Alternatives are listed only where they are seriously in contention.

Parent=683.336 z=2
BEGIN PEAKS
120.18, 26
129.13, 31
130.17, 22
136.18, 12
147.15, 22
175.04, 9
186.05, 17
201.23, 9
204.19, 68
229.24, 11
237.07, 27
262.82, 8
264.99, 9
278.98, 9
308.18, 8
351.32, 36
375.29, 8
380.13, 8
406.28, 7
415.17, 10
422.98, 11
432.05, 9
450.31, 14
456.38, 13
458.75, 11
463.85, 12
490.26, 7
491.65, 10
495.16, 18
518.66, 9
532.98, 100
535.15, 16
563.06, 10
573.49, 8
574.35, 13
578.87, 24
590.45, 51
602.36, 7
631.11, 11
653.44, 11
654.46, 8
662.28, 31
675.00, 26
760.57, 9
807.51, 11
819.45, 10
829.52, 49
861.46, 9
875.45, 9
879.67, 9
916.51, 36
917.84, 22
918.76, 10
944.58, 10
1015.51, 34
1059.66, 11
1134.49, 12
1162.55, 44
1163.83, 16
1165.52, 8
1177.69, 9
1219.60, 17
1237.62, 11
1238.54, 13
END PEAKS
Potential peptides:
- ADDTRVEEVFGK (99%)
Modifications: none | Formula: C58H92N16O22 | Monoisotopic mass: 1364.6572 Da | Intensity explained: 44% | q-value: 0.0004 | From protein: C4-dicarboxylate ABC transporter (dctP, A0A1S1P477) | Organism: Methylorubrum extorquens | Order not shown by the fragments: A1-D2, T4-R5, V6-E8
Interpreted peaks: 147.15 = y1 | 204.19 = y2 | 351.32 = y3 | 450.31 = y4 | 807.51 = y7 | 532.98 = y9++ | 590.45 = y10++ | 916.51 = b8 | 458.75 = b8++ | 1015.51 = b9 | 1162.55 = b10 | 1219.60 = b11 | 129.13 = y1-H2O | 375.29 = a4 | 120.18 = Imm-F

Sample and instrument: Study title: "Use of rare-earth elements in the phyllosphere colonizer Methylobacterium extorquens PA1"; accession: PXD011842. Source species: Methylorubrum extorquens PA1. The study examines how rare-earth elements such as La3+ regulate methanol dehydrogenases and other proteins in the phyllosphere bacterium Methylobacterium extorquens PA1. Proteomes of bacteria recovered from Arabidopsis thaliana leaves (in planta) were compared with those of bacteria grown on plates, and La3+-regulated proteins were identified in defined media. Sample conditions: strain: PA1; material: bacterial cells. The protease here was trypsin. Mass spectrometer Orbitrap Fusion, fragmentation HCD. Fragment m/z values are accurate only to about 0.5.